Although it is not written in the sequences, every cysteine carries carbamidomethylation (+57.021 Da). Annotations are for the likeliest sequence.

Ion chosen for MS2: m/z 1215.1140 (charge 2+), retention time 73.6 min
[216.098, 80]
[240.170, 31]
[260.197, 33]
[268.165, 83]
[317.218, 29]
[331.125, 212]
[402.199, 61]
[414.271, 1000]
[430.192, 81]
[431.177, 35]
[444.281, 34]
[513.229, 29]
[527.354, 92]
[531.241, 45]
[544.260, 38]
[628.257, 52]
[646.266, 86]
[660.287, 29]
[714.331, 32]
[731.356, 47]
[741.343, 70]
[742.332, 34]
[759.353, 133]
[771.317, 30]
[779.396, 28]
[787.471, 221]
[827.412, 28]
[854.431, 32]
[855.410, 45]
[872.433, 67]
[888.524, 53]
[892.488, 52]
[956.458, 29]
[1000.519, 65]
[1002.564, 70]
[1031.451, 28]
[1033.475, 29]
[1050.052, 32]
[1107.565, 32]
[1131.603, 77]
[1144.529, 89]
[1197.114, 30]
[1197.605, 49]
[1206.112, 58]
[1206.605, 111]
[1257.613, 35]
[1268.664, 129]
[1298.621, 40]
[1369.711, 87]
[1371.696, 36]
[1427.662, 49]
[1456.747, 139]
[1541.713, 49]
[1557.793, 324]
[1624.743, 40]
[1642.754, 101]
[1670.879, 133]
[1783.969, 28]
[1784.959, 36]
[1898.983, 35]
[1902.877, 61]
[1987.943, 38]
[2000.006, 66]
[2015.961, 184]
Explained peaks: 260.197 = y2 +IK | 317.218 = y3 +G | 414.271 = y4 +P | 527.354 = y5 +L | 787.471 = y7 +PY | 888.524 = y8 +T | 1002.564 = y9 +N | 1131.603 = y10 +E | 1268.664 = y11 +H | 1369.711 = y12 +T | 1456.747 = y13 +S | 1557.793 = y14 +T | 779.396 = y14²⁺ | 1670.879 = y15 +I | 1783.969 = y16 +L | 892.488 = y16²⁺ | 1898.983 = y17 +D | 1000.519 = y18²⁺ +T | 1050.052 = y19²⁺ +V | 1107.565 = y20²⁺ +D | 216.098 = b2 +SQ | 331.125 = b3 +D | 430.192 = b4 +V | 531.241 = b5 +T | 646.266 = b6 +D | 759.353 = b7 +L | 872.433 = b8 +I | 1298.621 = b12 | 1427.662 = b13 +E | 714.331 = b13²⁺ | 1541.713 = b14 +N | 1642.754 = b15 +T | 1902.877 = b17 +PY | 2015.961 = b18 +L | 513.229 = b5-H2O | 628.257 = b6-H2O | 741.343 = b7-H2O | 742.332 = b7-NH3 | 854.431 = b8-H2O | 855.410 = b8-NH3 | 956.458 = b9-NH3 | 1144.529 = b11-NH3 | 1624.743 = b15-H2O | 402.199 = a4 | 731.356 = a7 | 1206.112 = precursor-H2O²⁺ | 1206.605 = precursor-NH3²⁺ | 268.165 = internal LPG | 431.177 = internal DVTD | 1784.959 = y16 13C
Ranked matches:
#1 SQDVTDLITSTHENTPYLPGIK (0.99)
Mods: none; Error: +0.5 ppm; Backbone bonds with an ion: 18 of 21; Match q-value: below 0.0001; Species: Ectocarpus siliculosus; Precursor neutral mass: 2428.213 Da; Order not shown by the fragments: S1-Q2, P16-Y17, I21-K22

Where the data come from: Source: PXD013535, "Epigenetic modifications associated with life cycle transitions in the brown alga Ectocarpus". Biological source: Ectocarpus siliculosus. Conditions of this sample: strain: Ec32; material: histones from isolated nuclei; extract: acid-extracted histones, SDS-PAGE gel band, protease digest. Proteolytic enzyme: trypsin. Measured on Q Exactive HF-X (HCD).